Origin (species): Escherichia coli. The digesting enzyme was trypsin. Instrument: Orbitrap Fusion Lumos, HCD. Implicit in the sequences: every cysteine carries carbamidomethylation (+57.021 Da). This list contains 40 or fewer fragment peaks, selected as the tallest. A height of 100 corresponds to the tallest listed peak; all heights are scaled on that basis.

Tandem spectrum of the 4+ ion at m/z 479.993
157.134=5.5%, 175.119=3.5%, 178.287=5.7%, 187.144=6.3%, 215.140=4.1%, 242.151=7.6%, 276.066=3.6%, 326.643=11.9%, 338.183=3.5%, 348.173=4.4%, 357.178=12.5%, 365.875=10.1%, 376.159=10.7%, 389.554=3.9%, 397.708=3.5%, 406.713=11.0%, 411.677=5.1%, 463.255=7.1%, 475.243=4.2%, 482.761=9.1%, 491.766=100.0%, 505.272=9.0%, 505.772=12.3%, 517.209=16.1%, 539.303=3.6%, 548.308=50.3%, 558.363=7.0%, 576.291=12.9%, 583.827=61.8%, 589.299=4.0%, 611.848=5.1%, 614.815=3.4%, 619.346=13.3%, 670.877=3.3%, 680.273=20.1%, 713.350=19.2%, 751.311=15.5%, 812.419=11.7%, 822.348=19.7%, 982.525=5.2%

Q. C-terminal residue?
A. R = arginine.

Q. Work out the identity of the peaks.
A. 175.119 -> y1, 242.151 -> b2, 276.066 -> int. DC, 338.183 -> y2, 348.173 -> y5-H2O^2, 357.178 -> b3, 365.875 -> y9^3, 389.554 -> y10^3, 397.708 -> y6-H2O^2, 406.713 -> y6^2, 463.255 -> y7^2, 475.243 -> y3, 482.761 -> y8-H2O^2, 491.766 -> y8^2, 517.209 -> b4, 539.303 -> y9-H2O^2, 548.308 -> y9^2, 576.291 -> y4, 583.827 -> y10^2, 619.346 -> y11^2, 680.273 -> b5, 713.350 -> y5, 751.311 -> b6, 812.419 -> y6, 822.348 -> b7, 982.525 -> y8

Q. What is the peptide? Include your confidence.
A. LQDCYAALGIVHTHYR - almost certain

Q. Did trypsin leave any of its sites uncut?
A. Zero missed sites.